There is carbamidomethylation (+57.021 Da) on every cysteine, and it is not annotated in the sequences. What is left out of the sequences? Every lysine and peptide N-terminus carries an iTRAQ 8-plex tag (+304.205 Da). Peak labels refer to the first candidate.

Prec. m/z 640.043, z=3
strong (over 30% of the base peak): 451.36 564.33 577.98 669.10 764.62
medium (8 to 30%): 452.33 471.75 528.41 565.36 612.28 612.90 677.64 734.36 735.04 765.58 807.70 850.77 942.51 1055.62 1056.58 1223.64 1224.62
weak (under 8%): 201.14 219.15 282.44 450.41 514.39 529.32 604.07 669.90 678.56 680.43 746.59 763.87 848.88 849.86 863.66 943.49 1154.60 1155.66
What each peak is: {"451.36": "y1", "564.33": "y2", "677.64": "y3", "764.62": "y4", "863.66": "y5", "680.43": "b3", "942.51": "b5", "471.75": "b5^2", "1055.62": "b6", "528.41": "b6^2", "1154.60": "b7", "577.98": "b7^2", "746.59": "y4-H2O", "1223.64": "b8-H2O", "612.28": "b8-H2O^2", "669.10": "b9-H2O^2", "734.36": "b10^2 or y10^2", "565.36": "y2 M+1", "678.56": "y3 M+1", "765.58": "y4 M+1", "943.49": "b5 M+1", "1056.58": "b6 M+1", "1155.66": "b7 M+1", "1224.62": "b8-H2O M+1"}
Candidates:
1. FDIDM[Oxidation]LVSLLK - 98%
PTMs: oxidation on M5
Formula: C74[13C]14H148N18[15N]2O24S
Calculated mass: 1917.1106 Da
Protein match: Mitochondrial assembly of ribosomal large subunit 1 (Malsu1, D3ZZ37)
Location: 173-183
Neutral mass: 1917.107 Da

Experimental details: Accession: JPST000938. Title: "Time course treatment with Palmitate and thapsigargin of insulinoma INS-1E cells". Sample source (organism): Rattus rattus. Recorded for this sample: material: INS-1E insulinoma cells; strain: INS-1E. The protein sample was treated with trypsin for digestion. Instrument: LTQ Orbitrap Velos, CID. Low-resolution MS/MS; allow 0.5 m/z on fragment masses.